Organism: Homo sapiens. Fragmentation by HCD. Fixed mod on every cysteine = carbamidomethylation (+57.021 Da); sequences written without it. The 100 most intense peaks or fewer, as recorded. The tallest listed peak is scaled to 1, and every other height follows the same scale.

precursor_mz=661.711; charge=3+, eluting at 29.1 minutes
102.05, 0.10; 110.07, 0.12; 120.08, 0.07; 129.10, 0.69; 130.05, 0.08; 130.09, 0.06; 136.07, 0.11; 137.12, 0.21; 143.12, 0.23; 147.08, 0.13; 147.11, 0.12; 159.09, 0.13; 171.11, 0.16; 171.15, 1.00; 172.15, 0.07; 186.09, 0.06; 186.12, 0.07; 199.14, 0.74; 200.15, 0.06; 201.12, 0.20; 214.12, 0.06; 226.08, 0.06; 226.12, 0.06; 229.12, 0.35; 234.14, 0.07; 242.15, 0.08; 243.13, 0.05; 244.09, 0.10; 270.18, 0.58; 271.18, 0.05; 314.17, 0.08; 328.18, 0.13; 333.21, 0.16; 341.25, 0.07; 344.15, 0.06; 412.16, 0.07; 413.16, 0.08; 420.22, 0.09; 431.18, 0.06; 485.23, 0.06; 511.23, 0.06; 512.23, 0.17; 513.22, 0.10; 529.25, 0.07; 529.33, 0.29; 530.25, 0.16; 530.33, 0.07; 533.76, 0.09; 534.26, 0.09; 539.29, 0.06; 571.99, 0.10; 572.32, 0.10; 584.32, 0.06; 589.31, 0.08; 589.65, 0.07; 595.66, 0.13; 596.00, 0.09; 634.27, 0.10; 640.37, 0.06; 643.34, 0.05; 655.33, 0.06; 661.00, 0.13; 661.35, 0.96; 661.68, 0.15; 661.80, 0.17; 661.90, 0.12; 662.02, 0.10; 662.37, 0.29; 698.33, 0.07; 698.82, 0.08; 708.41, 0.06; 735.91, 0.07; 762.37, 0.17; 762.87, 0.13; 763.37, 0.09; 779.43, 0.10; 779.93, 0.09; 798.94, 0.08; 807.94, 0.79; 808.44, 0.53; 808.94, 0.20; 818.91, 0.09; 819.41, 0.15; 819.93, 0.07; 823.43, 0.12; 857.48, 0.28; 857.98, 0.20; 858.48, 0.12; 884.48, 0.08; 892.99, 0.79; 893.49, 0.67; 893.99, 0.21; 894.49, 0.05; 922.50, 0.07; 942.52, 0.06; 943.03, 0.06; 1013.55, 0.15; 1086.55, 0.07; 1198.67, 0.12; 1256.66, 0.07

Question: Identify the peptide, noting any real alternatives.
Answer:
* VVAVGSGSKGKGGEIQPVSVK | very high, 99%

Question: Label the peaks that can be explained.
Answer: 147.11 y1, 333.21 y3, 529.33 y5, 1013.55 y10, 1198.67 y12, 735.91 y15++, 779.43 y16++, 807.94 y17++, 857.48 y18++, 571.99 y18+++, 892.99 y19++, 595.66 y19+++, 942.52 y20++, 199.14 b2, 270.18 b3, 129.10 y1-H2O, 130.09 y1-NH3, 640.37 y6-NH3, 798.94 y17-H2O++, 884.48 y19-NH3++, 171.15 a2, 143.12 internal VA-CO, 171.11 internal VA, 186.12 internal KG, 226.08 internal GGE-H2O, 226.12 internal QP, 242.15 internal IQ, 243.13 internal EI, 244.09 internal GGE, 102.05 E immonium, 172.15 a2 isotope, 200.15 b2 isotope, 271.18 b3 isotope, 530.33 y5 isotope, 572.32 y18+++ isotope, 596.00 y19+++ isotope, 779.93 y16++ isotope, 808.44 y17++ isotope, 808.94 y17++ 2nd isotope, 857.98 y18++ isotope, 858.48 y18++ 2nd isotope, 893.49 y19++ isotope, 893.99 y19++ 2nd isotope, 894.49 y19++ 3rd isotope